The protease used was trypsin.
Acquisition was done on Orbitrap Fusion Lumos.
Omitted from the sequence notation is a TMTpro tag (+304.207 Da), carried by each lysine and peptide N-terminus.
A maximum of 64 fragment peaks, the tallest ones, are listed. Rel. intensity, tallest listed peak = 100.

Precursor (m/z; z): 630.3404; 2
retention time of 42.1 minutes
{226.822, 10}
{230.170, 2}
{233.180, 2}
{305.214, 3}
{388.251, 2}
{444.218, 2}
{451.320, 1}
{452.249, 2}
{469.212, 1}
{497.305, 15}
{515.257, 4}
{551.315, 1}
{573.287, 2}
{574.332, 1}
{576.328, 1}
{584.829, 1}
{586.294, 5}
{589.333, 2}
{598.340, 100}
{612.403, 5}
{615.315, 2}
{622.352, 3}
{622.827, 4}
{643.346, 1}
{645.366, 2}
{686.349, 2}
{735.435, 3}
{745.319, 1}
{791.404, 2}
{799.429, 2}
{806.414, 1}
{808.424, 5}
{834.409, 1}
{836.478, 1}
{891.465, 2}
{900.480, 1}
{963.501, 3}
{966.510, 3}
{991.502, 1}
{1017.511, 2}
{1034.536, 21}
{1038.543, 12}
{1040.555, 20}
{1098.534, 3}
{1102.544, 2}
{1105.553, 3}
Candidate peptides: {"M[Oxidation]YALTQGR": "90%"}
Elemental formula: C48[13C]7H91N13[15N]2O16S | Precursor mass error: -0.2 ppm | Matched intensity: 50% | Bonds covered: 5 of 7 | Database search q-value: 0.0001
Fragment annotation: 574.33 -> y5; 645.37 -> y6; 808.42 -> y7; 452.25 -> b1; 615.32 -> b2; 686.35 -> b3; 799.43 -> b4; 900.48 -> b5; 444.22 -> y4-NH3; 791.40 -> y7-NH3; 551.32 -> b2-CH4SO; 622.35 -> b3-CH4SO; 735.44 -> b4-CH4SO; 836.48 -> b5-CH4SO; 598.34 -> prec-CH4SO(2+); 305.21 -> whole tag